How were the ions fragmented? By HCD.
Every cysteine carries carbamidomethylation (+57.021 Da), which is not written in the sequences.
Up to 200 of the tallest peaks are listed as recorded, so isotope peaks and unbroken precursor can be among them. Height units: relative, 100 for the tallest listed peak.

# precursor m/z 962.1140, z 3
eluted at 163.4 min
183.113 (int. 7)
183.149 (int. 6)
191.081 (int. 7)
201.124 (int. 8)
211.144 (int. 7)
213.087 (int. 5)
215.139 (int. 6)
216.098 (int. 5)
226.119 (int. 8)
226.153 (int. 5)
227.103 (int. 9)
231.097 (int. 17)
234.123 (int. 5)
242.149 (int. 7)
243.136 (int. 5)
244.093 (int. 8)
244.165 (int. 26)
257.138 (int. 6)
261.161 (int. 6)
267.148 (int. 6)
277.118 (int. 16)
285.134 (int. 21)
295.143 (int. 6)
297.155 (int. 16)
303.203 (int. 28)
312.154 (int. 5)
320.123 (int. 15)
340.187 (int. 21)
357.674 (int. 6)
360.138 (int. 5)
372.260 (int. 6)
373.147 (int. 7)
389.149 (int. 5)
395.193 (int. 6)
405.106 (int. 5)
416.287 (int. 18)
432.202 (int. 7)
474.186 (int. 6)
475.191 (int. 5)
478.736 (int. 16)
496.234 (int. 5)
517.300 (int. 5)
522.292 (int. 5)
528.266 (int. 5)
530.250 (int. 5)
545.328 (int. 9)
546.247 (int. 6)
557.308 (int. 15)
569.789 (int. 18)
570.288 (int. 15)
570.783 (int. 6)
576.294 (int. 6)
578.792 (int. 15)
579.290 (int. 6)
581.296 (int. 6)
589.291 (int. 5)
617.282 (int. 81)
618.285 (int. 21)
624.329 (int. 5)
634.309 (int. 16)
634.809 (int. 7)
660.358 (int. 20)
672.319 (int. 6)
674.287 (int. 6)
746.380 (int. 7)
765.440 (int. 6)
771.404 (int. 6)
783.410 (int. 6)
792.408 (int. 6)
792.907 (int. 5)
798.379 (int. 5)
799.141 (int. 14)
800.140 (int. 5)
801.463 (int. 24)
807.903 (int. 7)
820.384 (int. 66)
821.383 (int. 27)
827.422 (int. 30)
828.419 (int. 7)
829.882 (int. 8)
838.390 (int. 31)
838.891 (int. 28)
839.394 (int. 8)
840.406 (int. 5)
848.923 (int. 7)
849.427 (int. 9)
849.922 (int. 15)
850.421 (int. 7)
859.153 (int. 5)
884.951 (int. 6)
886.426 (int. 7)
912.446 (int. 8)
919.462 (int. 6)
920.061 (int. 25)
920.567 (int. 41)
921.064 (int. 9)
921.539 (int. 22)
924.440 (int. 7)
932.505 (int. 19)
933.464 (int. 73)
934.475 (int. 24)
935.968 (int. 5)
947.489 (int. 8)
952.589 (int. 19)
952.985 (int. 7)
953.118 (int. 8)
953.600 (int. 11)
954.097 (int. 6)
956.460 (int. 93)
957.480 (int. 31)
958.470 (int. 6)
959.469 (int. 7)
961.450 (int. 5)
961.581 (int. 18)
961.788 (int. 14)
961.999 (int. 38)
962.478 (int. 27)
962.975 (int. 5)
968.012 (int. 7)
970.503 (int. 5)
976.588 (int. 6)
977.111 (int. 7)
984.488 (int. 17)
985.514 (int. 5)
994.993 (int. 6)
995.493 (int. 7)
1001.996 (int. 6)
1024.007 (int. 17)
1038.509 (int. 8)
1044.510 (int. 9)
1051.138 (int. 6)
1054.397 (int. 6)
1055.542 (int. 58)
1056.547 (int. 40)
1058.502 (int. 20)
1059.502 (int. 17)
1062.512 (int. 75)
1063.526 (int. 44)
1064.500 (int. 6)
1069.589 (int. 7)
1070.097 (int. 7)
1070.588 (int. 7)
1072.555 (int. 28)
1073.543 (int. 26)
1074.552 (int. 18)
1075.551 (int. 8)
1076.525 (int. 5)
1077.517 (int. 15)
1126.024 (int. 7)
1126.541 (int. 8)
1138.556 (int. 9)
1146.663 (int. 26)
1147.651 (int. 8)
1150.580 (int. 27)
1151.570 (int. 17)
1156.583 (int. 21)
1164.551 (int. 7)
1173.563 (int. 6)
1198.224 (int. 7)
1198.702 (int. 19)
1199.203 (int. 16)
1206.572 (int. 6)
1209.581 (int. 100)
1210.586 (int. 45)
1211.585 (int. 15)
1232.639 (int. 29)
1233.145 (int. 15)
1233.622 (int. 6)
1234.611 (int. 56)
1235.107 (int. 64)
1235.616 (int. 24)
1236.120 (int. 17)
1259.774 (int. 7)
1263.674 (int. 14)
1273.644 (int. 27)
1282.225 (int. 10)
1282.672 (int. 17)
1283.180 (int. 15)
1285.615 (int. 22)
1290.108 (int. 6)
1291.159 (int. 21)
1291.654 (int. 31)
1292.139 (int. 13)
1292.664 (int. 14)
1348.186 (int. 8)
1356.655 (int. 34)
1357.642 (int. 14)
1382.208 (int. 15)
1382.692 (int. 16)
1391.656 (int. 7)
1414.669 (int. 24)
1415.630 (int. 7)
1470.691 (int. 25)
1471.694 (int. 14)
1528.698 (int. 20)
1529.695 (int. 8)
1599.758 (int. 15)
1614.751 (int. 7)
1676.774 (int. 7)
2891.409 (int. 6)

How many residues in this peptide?
Peptide length = 24 residues.

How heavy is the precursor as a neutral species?
2883.320 Da; that is (m/z − 1.00728) times 3.

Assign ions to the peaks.
303.20 (y3); 416.29 (y4); 545.33 (y5); 660.36 (y6); 820.38 (y7); 933.46 (y8); 1062.51 (y9); 1209.58 (y10); 1356.66 (y11); 1470.69 (y12); 285.13 (b2); 432.20 (b3); 546.25 (b4); 617.28 (b5); 357.67 (b6 2+); 827.42 (b7); 956.46 (b8); 478.74 (b8 2+); 1055.54 (b9); 528.27 (b9 2+); 1156.58 (b10); 578.79 (b10 2+); 1285.62 (b11); 1414.67 (b12); 1528.70 (b13); 838.39 (b14 2+); 1044.51 (y9-H2O); 1126.02 (y19-NH3 2+); 1038.51 (b9-NH3); 1138.56 (b10-H2O); 569.79 (b10-H2O 2+); 634.31 (b11-H2O 2+); 829.88 (b14-NH3 2+); 257.14 (a2); 589.29 (a5); 183.11 (internal-VT-H2O); 183.15 (internal-PL-CO); 201.12 (internal-VT); 211.14 (internal-PL); 213.09 (internal-TE-H2O); 215.14 (internal-LE-CO); 216.10 (internal-EN-CO); 231.10 (internal-TE); 243.14 (internal-LE); 244.09 (internal-EN); 267.15 (internal-FF-CO); 277.12 (internal-FE); 295.14 (internal-FF); 340.19 (internal-PLE); 360.14 (internal-TEE); 389.15 (internal-ICD); 405.11 (internal-CDE); 474.19 (internal-TEEN); 570.29 (b10-H2O 2+ isotope); 579.29 (b10 2+ isotope); 618.29 (b5 isotope); 634.81 (b11-H2O 2+ isotope); 821.38 (y7 isotope); 828.42 (b7 isotope); 838.89 (b14 2+ isotope); 839.39 (b14 2+ 2nd isotope); 934.48 (y8 isotope); 1056.55 (b9 isotope); 1210.59 (y10 isotope); 1211.59 (y10 2nd isotope); 1471.69 (y12 isotope); 1529.70 (b13 isotope)

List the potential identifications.
HFFNAPLEVTEENFFEICDELGVK
Est. probability: 0.90
Alternatives: -